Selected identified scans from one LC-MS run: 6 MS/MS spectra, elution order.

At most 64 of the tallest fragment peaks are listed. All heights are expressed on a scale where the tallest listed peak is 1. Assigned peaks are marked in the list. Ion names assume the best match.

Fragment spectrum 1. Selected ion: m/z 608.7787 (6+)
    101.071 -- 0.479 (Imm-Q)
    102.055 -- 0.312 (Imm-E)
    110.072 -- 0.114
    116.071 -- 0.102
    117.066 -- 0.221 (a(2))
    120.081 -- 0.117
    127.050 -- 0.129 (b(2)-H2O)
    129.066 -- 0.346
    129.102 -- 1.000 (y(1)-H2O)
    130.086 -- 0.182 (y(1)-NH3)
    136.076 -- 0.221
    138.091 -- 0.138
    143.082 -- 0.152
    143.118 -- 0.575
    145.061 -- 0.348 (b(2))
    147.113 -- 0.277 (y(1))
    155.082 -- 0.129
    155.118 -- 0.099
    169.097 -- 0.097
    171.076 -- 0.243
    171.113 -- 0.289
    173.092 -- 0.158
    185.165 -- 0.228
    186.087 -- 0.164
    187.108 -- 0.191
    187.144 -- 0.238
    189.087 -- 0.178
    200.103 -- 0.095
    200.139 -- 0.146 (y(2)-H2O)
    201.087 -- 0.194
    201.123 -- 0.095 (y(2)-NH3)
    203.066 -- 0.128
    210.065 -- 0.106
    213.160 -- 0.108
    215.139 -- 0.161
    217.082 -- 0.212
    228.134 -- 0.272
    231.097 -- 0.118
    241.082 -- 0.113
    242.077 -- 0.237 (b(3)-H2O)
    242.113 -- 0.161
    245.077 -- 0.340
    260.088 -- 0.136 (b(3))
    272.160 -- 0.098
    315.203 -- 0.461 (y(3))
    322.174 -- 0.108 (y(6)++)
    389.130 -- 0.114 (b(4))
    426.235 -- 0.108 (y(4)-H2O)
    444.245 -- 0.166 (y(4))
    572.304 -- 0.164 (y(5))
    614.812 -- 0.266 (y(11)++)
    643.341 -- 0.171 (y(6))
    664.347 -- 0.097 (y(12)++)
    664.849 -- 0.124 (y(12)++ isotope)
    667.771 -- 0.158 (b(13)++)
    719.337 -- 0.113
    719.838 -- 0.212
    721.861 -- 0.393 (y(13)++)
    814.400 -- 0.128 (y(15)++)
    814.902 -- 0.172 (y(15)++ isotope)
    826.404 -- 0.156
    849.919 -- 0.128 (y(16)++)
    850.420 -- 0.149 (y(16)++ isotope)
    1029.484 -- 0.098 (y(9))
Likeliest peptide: GSDESDDAKTEAQVQSTAEAGQDVAKEEQAQEPAK
Est. probability: 0.90
Modifications: none; Order not shown by the fragments: G1-S2, S5-Q13, V14-E19, G21-Q22, A25-K26, E27-Q29, P33-A34

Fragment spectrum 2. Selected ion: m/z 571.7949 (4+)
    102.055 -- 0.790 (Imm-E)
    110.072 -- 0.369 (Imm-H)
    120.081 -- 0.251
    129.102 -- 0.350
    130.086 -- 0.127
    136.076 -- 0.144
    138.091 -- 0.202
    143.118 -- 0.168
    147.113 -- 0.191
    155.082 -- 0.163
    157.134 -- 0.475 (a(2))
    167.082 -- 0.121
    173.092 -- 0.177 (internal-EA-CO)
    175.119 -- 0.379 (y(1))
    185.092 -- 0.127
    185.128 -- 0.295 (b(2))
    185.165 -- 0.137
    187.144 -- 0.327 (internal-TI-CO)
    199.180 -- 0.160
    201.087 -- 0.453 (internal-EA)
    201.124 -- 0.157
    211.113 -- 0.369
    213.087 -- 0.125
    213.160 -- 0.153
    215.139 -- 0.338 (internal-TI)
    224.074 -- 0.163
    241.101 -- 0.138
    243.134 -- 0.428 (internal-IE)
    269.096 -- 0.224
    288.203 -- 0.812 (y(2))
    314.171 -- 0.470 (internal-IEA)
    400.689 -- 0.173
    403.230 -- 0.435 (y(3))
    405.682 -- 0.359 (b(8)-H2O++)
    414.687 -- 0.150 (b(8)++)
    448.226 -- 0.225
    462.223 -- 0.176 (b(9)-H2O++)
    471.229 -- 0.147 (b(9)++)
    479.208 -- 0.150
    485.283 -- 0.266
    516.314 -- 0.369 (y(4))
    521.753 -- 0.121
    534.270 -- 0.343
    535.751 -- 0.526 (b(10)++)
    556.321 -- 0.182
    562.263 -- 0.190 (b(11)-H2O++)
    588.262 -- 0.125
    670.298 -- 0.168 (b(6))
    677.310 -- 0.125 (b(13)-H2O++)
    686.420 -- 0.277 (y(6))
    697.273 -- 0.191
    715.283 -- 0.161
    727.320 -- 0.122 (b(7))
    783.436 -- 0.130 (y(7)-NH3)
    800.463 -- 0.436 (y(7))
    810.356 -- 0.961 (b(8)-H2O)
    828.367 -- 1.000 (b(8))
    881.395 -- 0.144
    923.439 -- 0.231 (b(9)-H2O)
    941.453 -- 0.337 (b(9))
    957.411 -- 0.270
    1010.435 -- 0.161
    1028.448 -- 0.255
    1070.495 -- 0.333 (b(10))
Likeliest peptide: LASHSC[+71.0371]GTIEAETINGLIDLR
Est. probability: 0.90

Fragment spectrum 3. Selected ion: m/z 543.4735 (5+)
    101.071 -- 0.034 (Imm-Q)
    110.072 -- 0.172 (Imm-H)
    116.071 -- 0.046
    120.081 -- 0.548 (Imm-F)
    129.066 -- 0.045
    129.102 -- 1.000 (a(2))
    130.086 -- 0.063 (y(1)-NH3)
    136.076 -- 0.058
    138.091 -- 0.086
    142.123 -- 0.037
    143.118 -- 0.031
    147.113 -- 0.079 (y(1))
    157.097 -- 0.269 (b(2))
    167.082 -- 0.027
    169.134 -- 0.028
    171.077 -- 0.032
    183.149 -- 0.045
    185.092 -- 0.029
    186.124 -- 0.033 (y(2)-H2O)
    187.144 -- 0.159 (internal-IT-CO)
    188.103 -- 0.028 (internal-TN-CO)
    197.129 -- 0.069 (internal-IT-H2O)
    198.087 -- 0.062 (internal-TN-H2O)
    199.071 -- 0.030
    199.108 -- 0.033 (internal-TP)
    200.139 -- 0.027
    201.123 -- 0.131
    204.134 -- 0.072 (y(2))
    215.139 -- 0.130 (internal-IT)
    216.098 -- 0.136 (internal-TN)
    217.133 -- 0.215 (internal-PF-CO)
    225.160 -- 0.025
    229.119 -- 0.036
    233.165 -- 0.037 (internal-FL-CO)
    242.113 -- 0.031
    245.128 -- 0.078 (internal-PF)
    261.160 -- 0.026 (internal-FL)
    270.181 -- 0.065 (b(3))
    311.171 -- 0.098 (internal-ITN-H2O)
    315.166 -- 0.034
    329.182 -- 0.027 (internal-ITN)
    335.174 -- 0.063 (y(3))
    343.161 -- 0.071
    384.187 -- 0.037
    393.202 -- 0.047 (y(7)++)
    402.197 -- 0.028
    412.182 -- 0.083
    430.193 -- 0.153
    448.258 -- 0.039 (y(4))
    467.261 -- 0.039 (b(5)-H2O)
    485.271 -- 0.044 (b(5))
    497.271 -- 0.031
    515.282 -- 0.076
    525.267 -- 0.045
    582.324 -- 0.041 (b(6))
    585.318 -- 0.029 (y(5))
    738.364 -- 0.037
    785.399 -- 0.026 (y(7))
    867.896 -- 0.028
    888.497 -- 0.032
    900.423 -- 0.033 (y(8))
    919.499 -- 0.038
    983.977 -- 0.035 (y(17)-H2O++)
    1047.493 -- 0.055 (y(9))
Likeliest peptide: GVITNPFFLTPDHQVFDAEHLMGK
Est. probability: 0.99
Modifications: none; Order not shown by the fragments: G1-V2, T4-N5, F7-V15, A18-E19

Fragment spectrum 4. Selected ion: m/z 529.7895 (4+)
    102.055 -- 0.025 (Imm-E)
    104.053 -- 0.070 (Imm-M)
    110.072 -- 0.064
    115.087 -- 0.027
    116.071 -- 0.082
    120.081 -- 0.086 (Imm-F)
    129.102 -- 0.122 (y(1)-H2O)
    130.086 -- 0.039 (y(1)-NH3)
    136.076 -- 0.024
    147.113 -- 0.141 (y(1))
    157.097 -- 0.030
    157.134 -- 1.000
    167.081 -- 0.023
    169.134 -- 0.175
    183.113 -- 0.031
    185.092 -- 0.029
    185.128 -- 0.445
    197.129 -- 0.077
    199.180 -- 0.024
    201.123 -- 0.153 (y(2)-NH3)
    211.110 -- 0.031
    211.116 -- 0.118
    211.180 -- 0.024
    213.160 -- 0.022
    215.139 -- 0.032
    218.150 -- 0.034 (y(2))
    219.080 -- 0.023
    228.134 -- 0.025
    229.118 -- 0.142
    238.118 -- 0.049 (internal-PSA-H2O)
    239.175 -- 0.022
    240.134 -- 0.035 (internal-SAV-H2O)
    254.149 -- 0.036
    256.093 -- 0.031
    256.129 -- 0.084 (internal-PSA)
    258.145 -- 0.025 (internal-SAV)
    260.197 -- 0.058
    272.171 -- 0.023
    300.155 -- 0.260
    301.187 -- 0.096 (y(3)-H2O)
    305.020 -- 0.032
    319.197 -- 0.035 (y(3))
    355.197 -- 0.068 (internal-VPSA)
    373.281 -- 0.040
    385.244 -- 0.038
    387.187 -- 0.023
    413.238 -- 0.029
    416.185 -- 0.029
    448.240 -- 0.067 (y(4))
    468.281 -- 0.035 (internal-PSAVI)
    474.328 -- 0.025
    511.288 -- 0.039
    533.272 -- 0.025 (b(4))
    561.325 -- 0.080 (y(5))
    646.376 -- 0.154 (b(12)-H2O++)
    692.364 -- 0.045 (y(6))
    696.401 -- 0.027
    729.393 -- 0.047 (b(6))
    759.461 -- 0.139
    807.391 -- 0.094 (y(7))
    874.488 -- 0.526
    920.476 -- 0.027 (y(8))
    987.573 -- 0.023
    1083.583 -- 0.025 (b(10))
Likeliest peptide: FKQEPVPSAVILDMLETAK
Est. probability: 0.99
Modifications: none; Order not shown by the fragments: F1-E4, P5-V6, P7-V10

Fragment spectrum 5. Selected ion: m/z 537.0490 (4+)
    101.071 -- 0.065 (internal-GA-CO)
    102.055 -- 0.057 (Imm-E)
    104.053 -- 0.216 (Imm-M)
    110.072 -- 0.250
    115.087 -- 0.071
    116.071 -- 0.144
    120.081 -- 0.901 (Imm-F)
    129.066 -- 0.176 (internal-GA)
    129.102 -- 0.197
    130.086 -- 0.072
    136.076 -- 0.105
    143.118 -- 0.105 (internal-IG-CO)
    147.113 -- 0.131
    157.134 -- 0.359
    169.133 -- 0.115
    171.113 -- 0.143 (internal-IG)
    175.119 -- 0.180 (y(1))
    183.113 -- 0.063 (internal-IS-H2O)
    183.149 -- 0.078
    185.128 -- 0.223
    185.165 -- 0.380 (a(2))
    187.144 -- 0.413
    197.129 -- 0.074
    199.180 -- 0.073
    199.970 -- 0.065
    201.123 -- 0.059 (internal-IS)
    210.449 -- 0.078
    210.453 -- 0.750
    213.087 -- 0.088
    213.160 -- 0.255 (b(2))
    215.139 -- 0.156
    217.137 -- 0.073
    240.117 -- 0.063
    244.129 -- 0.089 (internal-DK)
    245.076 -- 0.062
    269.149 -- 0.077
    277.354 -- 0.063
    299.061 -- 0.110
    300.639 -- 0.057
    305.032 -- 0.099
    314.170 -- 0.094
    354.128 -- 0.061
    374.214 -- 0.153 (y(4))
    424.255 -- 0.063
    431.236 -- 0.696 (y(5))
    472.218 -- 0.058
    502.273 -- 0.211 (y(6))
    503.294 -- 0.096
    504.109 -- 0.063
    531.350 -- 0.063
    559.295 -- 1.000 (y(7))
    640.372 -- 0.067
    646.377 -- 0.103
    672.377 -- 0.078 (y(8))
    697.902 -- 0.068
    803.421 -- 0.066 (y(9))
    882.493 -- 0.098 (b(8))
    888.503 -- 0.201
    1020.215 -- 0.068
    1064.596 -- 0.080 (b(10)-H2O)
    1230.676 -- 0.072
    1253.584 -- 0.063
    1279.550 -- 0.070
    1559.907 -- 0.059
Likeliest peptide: VLDKPISELSFLMIGAGGAAR
Est. probability: 0.90
Modifications: none; Order not shown by the fragments: V1-L2, D3-E8, L9-L12, G18-A20

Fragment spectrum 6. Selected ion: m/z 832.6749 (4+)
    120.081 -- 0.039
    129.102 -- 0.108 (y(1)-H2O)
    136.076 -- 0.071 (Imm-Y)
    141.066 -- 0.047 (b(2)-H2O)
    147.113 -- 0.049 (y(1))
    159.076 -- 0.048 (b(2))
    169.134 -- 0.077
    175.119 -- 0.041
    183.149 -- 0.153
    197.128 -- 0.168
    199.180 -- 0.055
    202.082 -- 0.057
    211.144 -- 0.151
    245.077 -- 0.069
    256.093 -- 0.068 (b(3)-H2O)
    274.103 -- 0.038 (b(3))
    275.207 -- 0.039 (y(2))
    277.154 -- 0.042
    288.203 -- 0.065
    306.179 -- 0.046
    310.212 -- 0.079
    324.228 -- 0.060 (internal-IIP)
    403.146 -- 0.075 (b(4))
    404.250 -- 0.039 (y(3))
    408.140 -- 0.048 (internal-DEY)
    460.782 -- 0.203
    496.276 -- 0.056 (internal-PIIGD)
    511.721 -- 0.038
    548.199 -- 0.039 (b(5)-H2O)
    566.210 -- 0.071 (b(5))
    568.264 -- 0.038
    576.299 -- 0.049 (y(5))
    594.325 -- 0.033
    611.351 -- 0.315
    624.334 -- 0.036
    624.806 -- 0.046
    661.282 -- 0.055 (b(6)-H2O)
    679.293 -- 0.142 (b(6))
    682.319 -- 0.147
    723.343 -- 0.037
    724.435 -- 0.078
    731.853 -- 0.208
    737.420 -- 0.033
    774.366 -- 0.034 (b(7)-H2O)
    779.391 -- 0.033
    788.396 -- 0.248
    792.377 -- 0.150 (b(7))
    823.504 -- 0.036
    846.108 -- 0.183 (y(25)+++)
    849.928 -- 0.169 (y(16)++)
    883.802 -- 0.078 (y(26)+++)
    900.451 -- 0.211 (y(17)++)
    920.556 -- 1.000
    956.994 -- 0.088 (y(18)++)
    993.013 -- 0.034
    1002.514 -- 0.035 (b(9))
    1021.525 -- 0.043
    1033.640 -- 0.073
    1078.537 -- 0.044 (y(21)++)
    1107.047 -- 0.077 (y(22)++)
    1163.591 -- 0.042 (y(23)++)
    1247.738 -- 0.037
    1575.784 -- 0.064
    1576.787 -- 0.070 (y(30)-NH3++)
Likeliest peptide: GTDEYIIPIIGDGALTGGM(+15.99)ALEALNHIGDEKK
Est. probability: 0.98
Modifications: oxidation on M19; Order not shown by the fragments: G1-T2, P8-I9, D12-A14, G17-I27, G28-D29

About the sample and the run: Sample organism: Bacillus subtilis subsp. subtilis str. 168. Sample details: strain: 168; material: cell debris (insoluble fraction); treatment: in-cell crosslinking with DSSO; fraction: SCX 6, SEC 7. The digesting enzyme was trypsin. The instrument used was Q Exactive HF.